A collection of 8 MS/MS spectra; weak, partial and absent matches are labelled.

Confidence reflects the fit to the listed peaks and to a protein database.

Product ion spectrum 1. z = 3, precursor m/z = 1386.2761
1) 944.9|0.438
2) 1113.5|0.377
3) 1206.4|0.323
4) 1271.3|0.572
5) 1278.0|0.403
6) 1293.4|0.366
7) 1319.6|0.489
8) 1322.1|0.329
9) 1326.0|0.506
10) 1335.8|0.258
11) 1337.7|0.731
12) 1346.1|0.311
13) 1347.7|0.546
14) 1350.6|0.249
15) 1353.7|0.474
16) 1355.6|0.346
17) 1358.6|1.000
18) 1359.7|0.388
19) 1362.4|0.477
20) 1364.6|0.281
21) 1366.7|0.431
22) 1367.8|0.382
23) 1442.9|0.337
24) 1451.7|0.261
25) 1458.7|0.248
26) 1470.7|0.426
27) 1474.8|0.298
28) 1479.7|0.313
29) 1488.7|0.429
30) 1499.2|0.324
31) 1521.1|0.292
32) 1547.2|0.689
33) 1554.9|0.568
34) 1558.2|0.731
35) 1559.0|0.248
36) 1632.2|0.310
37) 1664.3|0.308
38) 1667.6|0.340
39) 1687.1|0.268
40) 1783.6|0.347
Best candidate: no confident match

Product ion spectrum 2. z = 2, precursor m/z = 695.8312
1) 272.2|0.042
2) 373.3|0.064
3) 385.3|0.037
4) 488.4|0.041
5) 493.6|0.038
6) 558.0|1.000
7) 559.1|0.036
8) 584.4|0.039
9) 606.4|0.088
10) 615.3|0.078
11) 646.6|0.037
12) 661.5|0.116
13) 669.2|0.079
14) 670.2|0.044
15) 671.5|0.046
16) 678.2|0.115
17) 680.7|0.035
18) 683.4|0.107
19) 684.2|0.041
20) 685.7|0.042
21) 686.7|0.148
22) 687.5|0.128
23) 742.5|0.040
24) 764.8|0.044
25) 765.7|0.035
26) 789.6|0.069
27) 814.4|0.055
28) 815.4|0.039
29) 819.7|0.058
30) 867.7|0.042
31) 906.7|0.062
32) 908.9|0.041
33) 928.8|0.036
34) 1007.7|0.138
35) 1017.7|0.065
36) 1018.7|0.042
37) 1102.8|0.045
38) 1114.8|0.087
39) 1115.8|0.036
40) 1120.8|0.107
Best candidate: EFPPMSTLDPEK
Conf.: 0.85
Ions assigned:
| m/z | ion |
|---|---|
| 373.3 | y3 |
| 488.4 | y4 |
| 558.0 | y10^2 |
| 661.5 | a6 |
| 671.5 | b6-18 |
| 686.7 | precursor-18^2 |
| 789.6 | y7 |
| 1017.7 | y9 |
| 1114.8 | y10 |

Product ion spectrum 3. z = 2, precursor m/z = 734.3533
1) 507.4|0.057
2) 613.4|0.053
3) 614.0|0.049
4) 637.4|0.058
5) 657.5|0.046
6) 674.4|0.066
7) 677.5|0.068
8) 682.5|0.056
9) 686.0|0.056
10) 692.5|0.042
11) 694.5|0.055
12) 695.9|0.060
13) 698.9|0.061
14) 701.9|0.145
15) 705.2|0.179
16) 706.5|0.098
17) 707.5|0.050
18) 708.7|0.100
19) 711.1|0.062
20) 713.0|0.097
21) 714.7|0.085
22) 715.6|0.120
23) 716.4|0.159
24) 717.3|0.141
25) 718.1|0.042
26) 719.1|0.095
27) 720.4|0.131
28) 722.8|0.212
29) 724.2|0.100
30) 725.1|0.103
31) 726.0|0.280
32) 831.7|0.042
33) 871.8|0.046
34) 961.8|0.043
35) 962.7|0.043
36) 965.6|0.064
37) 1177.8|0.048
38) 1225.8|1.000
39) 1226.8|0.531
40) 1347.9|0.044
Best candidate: NKPYTLEDSESGK
Conf.: 0.70
Ions assigned:
| m/z | ion |
|---|---|
| 507.4 | y5 |
| 613.4 | y11^2 |
| 677.5 | y12^2 |
| 961.8 | b8 |
| 965.6 | y9 |
| 1177.8 | b10 |
| 1225.8 | y11 |
| 1226.8 | y11 13C |

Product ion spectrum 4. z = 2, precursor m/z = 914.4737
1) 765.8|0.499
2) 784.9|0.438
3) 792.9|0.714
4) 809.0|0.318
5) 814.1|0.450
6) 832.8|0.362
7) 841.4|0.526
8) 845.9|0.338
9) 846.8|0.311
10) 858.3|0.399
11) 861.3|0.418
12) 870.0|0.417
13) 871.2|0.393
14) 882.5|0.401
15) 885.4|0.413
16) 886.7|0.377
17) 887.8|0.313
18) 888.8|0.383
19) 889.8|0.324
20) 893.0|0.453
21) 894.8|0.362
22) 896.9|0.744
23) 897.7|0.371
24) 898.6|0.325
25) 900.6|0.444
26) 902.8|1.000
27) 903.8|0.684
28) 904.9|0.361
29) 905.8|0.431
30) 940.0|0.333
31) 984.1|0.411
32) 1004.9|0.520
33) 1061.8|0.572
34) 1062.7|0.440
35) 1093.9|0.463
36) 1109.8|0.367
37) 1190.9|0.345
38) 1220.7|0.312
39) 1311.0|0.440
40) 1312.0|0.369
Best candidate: unassigned

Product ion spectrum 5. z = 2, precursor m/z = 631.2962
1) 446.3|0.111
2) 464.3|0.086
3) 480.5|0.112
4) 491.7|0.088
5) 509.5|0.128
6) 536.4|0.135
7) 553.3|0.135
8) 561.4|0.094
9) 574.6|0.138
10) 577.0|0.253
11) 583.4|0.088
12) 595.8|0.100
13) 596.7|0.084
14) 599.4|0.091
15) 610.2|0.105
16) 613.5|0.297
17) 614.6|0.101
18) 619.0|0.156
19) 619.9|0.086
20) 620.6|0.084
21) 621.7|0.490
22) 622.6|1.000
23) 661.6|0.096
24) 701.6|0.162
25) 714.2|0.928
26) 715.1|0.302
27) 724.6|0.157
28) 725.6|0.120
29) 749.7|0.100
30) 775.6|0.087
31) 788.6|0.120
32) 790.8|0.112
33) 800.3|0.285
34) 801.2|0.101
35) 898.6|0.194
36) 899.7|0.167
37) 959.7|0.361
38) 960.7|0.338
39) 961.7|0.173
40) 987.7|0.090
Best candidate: not identified

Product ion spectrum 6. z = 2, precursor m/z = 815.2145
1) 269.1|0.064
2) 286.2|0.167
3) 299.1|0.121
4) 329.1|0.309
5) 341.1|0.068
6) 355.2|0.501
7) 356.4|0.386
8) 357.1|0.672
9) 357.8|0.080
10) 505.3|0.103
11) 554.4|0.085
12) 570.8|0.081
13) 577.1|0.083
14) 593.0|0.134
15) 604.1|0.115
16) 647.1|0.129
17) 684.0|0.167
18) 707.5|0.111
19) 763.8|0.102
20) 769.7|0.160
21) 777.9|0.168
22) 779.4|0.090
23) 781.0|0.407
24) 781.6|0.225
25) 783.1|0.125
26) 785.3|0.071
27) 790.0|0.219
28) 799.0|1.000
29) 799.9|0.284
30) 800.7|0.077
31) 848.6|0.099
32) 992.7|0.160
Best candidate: not identified

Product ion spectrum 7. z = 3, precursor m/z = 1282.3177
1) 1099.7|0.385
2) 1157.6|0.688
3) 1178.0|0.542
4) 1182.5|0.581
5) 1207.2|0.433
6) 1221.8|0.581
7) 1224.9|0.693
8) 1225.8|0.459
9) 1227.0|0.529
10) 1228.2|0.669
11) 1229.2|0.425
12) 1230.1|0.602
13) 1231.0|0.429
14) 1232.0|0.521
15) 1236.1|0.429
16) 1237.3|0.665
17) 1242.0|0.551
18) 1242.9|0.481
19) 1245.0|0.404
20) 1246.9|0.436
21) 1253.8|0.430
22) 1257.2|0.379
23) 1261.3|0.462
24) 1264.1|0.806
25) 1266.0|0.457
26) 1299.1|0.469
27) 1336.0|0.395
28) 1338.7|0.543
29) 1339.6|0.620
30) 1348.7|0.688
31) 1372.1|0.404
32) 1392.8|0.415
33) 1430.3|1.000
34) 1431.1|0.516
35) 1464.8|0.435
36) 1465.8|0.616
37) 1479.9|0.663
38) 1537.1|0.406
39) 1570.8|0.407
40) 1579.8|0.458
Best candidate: none found

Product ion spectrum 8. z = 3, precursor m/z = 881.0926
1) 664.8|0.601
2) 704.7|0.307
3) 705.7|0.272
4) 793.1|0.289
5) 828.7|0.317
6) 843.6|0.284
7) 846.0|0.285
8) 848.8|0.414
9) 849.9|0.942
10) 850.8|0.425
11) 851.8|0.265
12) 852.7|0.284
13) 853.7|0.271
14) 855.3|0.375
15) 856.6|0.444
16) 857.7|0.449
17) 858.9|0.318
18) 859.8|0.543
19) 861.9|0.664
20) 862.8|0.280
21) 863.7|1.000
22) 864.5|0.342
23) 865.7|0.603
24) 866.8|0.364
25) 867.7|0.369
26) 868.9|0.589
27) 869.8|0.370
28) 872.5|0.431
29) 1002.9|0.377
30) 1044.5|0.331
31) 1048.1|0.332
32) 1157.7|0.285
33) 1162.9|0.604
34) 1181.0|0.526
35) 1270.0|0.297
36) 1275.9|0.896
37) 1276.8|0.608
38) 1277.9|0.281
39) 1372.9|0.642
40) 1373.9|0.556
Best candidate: no confident match

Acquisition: Origin (species): Selaginella moellendorffii. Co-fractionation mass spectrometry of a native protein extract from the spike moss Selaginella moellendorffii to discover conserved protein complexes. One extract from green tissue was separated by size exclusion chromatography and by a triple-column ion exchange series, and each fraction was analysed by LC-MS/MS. Digested with trypsin. Mass spectrometer: Orbitrap Fusion Lumos. Low-resolution MS/MS; allow 0.5 m/z on fragment masses.